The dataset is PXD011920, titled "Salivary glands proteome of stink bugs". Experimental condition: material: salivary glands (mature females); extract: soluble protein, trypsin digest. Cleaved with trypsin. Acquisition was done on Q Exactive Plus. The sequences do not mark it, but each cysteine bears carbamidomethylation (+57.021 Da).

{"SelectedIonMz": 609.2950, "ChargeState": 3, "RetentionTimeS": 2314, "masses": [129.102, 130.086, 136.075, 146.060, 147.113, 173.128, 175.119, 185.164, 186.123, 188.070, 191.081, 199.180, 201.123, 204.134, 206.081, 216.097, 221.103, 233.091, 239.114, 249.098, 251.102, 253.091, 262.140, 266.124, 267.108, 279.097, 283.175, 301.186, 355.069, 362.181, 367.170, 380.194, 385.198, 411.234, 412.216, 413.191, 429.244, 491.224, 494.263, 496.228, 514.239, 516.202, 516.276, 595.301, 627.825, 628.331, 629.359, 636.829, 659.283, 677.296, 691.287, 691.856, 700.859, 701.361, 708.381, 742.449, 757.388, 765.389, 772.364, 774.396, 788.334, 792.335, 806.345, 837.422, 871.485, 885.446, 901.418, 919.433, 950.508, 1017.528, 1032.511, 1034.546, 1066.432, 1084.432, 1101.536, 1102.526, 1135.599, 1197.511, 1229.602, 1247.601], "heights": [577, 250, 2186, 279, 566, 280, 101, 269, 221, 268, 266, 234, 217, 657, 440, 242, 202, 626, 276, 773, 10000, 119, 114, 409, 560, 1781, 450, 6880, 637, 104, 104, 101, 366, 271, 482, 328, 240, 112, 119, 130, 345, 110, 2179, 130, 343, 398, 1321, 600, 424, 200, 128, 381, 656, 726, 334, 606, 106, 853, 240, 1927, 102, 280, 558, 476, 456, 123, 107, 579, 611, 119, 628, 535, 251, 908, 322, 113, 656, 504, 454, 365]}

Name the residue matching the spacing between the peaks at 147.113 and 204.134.
Gap of 57.021 observed, consistent with residue mass 57.021 for glycine (G).

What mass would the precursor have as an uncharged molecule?
1824.863 Da, from (m/z − 1.00728) × 3.

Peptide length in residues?
16 residues long.

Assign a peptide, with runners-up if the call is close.
DYFGAHTYELLSQPGK (prob. 99%)

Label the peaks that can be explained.
y(1) 147.113 | y(2) 204.134 | y(3) 301.186 | y(4) 429.244 | y(5) 516.276 | y(6) 629.359 | y(7) 742.449 | y(8) 871.485 | y(9) 1034.546 | y(10) 1135.599 | y(11)^2 636.829 | y(13)^2 700.859 | y(14)^2 774.396 | b(2) 279.097 | b(6) 691.287 | b(7) 792.335 | b(9) 1084.432 | b(10) 1197.511 | y(1)-18 129.102 | y(1)-17 130.086 | y(2)-18 186.123 | y(3)-18 283.175 | y(4)-18 411.234 | y(4)-17 412.216 | y(9)-17 1017.528 | y(11)-18^2 627.825 | y(13)-18^2 691.856 | y(14)-18^2 765.389 | b(9)-18 1066.432 | a(2) 251.102 | internal-LS-28 173.128 | internal-LS 201.123 | internal-SQ 216.097 | internal-HT-18 221.103 | internal-HT 239.114 | internal-GAH 266.124 | internal-GAHT 367.170 | internal-FGAH 413.191 | immonium Y 136.075 | y(11)-18^2 iso1 628.331 | y(13)^2 iso1 701.361

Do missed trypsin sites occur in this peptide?
The peptide contains none.

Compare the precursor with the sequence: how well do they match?
The error is -2.8 ppm relative to the theoretical m/z of 609.2967.